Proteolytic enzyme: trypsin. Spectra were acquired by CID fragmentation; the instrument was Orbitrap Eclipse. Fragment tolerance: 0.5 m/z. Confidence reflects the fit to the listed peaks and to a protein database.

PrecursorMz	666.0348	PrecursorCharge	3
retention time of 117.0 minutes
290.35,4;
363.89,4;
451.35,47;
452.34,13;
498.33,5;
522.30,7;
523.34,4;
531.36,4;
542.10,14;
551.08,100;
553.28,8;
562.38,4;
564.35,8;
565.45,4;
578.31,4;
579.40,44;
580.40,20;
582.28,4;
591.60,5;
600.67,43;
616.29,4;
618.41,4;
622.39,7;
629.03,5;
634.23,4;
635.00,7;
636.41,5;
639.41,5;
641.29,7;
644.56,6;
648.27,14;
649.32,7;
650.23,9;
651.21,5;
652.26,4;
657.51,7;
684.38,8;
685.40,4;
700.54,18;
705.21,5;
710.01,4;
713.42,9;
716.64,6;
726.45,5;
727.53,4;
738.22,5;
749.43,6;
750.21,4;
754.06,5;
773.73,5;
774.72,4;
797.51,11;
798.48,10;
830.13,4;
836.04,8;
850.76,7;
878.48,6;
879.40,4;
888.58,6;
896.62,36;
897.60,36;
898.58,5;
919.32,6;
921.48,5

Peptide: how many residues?
Residues: 15.

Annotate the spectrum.
551.08 is y7²⁺; 451.35 is y1; 579.40 is y2; 600.67 is y8²⁺; 896.62 is b8; 580.40 is y2 iso1; 700.54 is b13-H2O²⁺; 542.10 is y7-H2O²⁺; 452.34 is y1 iso1; 797.51 is b7; 713.42 is y10²⁺; 553.28 is b5-H2O; 684.38 is b6; 726.45 is y3; 562.38 is y2-NH3; 685.40 is b6 iso1

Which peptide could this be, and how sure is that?
ELEQALLVSADTFQK(+304.21), probability 0.99

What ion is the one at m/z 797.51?
m/z 797.51 is labelled b7, which refers to the first 7 residues (ELEQALL), charge 1+.

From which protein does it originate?
A-kinase anchor protein 9 (AKAP9, Q99996), residues 2155 to 2169.

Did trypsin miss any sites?
No missed sites.

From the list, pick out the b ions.
b6, b7 and b8.